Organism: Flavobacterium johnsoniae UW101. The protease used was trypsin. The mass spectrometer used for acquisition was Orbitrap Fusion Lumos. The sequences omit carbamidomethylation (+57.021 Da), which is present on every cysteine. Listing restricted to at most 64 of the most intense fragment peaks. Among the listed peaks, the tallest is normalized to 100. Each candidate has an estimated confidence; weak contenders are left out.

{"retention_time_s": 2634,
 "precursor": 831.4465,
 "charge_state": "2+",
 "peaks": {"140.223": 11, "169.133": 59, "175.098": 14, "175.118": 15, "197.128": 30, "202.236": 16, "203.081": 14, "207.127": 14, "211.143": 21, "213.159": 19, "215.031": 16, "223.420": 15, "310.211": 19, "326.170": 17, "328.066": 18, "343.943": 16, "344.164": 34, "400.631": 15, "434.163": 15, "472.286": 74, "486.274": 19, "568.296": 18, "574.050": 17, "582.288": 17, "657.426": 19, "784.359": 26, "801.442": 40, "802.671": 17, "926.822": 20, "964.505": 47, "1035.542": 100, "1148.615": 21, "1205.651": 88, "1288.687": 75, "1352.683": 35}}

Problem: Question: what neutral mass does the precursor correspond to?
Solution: In daltons, 1660.878, from (m/z − 1.00728) × 2.

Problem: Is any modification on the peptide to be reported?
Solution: Yes. Modification list: oxidation on M4.

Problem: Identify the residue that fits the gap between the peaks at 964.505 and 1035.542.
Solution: The distance between the peaks is 71.037, which fits the residue mass of alanine (A), 71.037.

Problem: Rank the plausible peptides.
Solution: IPVM(ox)GLAYTIDSPIR [very strong]

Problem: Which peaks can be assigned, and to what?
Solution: 169.133 = int. PV-CO; 175.118 = y1; 197.128 = int. PV; 211.143 = b2; 310.211 = b3; 344.164 = int. PVM(ox); 472.286 = y4; 801.442 = y7; 964.505 = y8; 1035.542 = y9; 1205.651 = y11; 1288.687 = y12-CH4SO; 1352.683 = y12

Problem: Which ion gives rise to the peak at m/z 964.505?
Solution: The peak at m/z 964.505 comes from y8, that is, the last 8 residues (YTIDSPIR), charge 1+.

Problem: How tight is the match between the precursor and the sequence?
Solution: Expected m/z 831.4502; deviation -4.4 ppm.

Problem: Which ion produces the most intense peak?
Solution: Ion y9 is the peak at m/z 1035.542: the last 9 residues (AYTIDSPIR), charge 1+.

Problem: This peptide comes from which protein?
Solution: Uncharacterized protein (Fjoh_0504, A5FMM2), residues 11 to 25.